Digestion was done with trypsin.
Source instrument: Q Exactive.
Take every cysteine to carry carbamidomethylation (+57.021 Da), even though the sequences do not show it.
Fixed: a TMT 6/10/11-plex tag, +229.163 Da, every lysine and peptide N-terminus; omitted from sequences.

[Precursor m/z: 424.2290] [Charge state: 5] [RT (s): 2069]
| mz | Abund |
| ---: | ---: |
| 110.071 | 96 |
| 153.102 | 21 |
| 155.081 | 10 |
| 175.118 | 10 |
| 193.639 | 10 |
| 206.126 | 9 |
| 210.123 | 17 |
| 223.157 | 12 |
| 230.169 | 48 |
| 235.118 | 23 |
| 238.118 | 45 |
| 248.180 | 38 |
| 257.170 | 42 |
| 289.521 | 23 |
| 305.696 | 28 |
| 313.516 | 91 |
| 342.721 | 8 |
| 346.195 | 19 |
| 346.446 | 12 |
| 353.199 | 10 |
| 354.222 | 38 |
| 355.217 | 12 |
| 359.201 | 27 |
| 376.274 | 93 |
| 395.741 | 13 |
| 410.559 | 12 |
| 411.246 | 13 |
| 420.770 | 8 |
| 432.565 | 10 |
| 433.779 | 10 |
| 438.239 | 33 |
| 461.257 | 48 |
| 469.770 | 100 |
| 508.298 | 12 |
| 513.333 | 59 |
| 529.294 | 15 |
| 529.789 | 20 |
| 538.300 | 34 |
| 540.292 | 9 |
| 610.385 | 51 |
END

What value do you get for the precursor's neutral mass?
2116.109 Da [(m/z − 1.00728) × 5].

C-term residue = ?
That is lysine (K).

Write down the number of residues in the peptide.
The peptide is 14 residues long.

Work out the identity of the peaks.
mz,ion
110.071,Imm-H
155.081,int(PG)
193.639,b1²⁺
230.169,whole tag
235.118,int(HP)
257.170,y2²⁺
305.696,y3²⁺
313.516,b6³⁺
354.222,y4²⁺
355.217,b4-NH3²⁺
359.201,b7³⁺
376.274,y1
395.741,y5-H3PO4²⁺
410.559,b9³⁺
461.257,b6-NH3²⁺
469.770,b6²⁺
513.333,y2
529.294,b7-H2O²⁺
529.789,b7-NH3²⁺
538.300,b7²⁺
610.385,y3

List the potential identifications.
* RSPRPDHPGT[Phospho]PPHK (98%)

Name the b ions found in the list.
b1, b6, b7 and b9.

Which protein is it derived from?
Wee1-like protein kinase (WEE1, P30291), residues 164 to 177.